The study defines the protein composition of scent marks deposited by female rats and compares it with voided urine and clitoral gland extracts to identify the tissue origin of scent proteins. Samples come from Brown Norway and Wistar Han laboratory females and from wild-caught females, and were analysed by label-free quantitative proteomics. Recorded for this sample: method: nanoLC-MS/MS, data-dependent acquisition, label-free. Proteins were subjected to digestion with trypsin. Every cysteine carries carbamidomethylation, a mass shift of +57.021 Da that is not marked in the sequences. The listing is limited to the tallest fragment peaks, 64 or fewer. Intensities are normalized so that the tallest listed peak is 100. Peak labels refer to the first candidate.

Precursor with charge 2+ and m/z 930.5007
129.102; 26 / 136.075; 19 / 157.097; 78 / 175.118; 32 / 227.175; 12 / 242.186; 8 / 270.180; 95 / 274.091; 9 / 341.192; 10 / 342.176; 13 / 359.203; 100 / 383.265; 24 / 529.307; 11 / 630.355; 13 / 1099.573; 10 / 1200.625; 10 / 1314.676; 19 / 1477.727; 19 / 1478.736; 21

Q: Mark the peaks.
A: 175.12 y1 | 359.20 y3 | 529.31 y5 | 630.36 y6 | 1099.57 y10 | 1200.63 y11 | 1314.68 y12 | 1477.73 y13 | 157.10 b1 | 270.18 b2 | 383.27 b3 | 341.19 y3-H2O | 342.18 y3-NH3 | 129.10 a1 | 242.19 a2 | 227.18 internal-LI | 136.08 imm. Y | 1478.74 y13 isotope

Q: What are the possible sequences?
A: (+43.01)-LLIYNTNNLQTGIPSR, fairly confident, 90%

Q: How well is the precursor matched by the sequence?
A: The calculated m/z comes out at 930.5023, for an error of -1.8 ppm.

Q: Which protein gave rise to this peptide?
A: Ig-like domain-containing protein (A0ABK0L1F1), residues 49 to 64; it is shared, with other genes numbering 3.